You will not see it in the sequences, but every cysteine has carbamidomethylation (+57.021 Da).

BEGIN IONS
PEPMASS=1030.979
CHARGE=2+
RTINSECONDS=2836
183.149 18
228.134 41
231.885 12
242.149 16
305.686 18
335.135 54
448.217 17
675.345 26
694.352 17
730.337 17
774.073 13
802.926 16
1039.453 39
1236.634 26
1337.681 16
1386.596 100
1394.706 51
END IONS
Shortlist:
- [Carbamyl]-YQLNLPSYPDTECVYR (prob. 0.40)
- anything else (prob. 0.60)
Neutral mass: 2059.943 Da
Peak identities:
228.134: LN internal
242.149: QL internal
335.135: b2
448.217: b3
675.345: b5
1039.453: y8
1386.596: y11

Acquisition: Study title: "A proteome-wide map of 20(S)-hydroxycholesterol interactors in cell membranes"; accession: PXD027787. The sample was taken from Mus musculus. Experimental condition: strain: NIH3T3; material: cell lysate; extract: biotinylated 20(S)-hydroxycholesterol probe pulldown. For digestion, trypsin was used. Ions fragmented via HCD.